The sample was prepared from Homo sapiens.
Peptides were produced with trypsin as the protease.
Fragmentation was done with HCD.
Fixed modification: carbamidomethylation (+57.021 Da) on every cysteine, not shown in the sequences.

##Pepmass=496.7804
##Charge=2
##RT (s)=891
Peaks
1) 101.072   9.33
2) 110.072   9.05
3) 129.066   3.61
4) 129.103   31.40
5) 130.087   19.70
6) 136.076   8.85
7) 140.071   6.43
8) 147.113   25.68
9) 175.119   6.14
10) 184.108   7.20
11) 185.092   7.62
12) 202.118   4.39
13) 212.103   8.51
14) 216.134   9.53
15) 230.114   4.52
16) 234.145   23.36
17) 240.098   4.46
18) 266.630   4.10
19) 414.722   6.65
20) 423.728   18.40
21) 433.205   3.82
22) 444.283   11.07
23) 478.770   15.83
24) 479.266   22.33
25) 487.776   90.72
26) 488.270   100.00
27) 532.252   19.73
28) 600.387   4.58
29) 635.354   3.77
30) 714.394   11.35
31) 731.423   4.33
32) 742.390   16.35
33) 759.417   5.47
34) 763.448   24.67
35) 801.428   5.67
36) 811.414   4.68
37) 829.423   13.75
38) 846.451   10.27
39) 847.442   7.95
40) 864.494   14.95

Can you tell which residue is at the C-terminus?
The residue is lysine (K).

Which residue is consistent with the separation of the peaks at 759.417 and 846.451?
Difference 87.034, in line with serine (S) (residue mass 87.032).

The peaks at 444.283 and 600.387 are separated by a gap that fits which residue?
gap=156.104; residue=arginine (R); residue mass=156.101

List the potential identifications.
- QTYRPLSK	99%

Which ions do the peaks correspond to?
101.072 a(1) | 129.103 y(1)-18 | 130.087 y(1)-17 | 136.076 imm Y | 147.113 y(1) | 202.118 a(2) | 212.103 b(2)-18 | 216.134 y(2)-18 | 230.114 b(2) | 234.145 y(2) | 266.630 b(4)-17^2+ | 414.722 b(7)-18^2+ | 423.728 b(7)^2+ | 444.283 y(4) | 487.776 precursor-18^2+ | 488.270 precursor-17^2+ | 532.252 b(4)-17 | 600.387 y(5) | 731.423 a(6) | 742.390 b(6)-17 | 759.417 b(6) | 763.448 y(6) | 829.423 b(7)-17 | 846.451 b(7) | 864.494 y(7)

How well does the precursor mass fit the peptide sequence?
Calculated m/z 496.7798 implies an error of +1.2 ppm.

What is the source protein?
Sorbin and SH3 domain-containing protein 2 (SORBS2, O94875), residues 144 to 151.